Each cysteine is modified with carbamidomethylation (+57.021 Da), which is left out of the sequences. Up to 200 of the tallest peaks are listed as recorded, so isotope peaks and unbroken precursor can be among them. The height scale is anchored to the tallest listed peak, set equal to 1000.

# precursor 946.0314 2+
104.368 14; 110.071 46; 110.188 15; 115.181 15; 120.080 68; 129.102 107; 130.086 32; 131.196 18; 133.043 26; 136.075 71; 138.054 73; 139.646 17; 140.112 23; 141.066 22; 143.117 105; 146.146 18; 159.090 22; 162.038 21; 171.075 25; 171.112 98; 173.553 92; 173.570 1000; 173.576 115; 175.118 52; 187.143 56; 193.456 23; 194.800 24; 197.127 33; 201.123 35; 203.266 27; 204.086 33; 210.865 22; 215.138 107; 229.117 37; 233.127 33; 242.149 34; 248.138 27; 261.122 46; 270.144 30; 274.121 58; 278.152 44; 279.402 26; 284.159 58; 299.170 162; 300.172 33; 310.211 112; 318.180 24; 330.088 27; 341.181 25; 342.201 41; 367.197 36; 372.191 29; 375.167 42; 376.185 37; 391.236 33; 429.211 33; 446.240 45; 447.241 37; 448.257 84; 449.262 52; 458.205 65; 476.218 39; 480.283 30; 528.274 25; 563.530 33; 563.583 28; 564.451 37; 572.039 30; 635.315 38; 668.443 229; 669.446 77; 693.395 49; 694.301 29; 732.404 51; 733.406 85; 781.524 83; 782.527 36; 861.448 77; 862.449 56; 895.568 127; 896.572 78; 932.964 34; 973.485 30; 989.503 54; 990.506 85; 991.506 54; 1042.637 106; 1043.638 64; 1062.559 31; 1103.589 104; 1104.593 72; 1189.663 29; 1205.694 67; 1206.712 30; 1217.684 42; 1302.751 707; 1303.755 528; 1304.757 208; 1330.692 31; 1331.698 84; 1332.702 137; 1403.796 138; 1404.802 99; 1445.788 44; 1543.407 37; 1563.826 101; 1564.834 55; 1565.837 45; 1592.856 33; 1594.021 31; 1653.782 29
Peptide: LTICTPYFNLPAILVR [99%]
Molecular formula: C89H143N21O22S
Theoretical neutral mass: 1890.0437 Da
Error: +2.4 ppm
Intensity explained: 43%
Bonds covered: 10 of 15
Precursor neutral mass: 1890.048 Da
Order taken from the database: L1-T2, P11-V15
Peak identities: imm. F at 120.080, imm. C(cam) at 133.043, imm. Y at 136.075, y1 at 175.118, a2 at 187.143, b2-H2O at 197.127, b2 at 215.138, b3-H2O at 310.211, internal-TIC at 375.167, internal-TICT at 476.218, internal-PYFNL at 635.315, y6 at 668.443, y6 13C at 669.446, y12-H2O^2+ at 693.395, y7 at 781.524, y7 13C at 782.527, y8 at 895.568, y8 13C at 896.572, y9 at 1042.637, y9 13C at 1043.638, y10 at 1205.694, y10 13C at 1206.712, y11 at 1302.751, y11 13C at 1303.755, y11 13C2 at 1304.757, y12 at 1403.796, y12 13C at 1404.802, y13 at 1563.826, y13 13C at 1564.834, y13 13C2 at 1565.837

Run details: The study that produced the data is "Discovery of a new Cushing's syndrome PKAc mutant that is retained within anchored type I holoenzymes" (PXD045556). Species listed for the study: Escherichia coli and Homo sapiens. The sample: material: purified recombinant PKA catalytic subunit; genotype: PKAc W196G; method: nano-LC C18, Orbitrap Fusion, HCD DDA.